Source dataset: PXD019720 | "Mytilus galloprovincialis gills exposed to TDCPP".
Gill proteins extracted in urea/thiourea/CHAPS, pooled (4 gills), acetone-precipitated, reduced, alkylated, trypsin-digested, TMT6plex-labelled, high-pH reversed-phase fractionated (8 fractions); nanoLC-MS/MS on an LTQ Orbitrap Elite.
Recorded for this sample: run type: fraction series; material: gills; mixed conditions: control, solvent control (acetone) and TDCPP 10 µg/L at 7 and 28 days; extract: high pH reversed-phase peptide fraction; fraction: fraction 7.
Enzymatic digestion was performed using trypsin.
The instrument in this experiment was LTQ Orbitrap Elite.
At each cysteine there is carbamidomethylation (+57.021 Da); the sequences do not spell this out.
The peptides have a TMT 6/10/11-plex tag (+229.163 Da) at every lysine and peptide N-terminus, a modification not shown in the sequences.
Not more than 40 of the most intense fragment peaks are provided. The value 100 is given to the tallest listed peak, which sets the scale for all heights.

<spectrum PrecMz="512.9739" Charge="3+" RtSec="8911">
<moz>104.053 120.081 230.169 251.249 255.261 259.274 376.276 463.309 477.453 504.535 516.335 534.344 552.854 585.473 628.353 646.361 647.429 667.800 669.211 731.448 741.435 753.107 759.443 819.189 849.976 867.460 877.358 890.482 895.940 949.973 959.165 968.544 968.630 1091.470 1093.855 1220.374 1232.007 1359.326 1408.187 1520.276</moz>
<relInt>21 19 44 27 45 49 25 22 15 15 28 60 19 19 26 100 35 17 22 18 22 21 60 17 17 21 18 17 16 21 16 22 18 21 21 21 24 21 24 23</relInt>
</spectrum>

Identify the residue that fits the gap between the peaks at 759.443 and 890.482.
The separation is 131.039, consistent with methionine (M) at residue mass 131.040.

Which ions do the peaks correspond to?
104.05 is imm(M), 230.17 is cleaved tag, 376.28 is y1, 463.31 is y2, 516.34 is y3-H2O, 534.34 is y3, 628.35 is b4-H2O, 646.36 is b4, 647.43 is y4, 731.45 is a5, 741.44 is b5-H2O, 759.44 is b5, 890.48 is b6

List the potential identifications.
ESLSLMLASK
ID confidence: near certain

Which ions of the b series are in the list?
b4, b5 and b6.

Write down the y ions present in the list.
y1, y2, y3 and y4.

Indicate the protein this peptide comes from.
Coatomer subunit beta (MGAL_10B014351, A0A8B6F1F4), residues 656 to 665.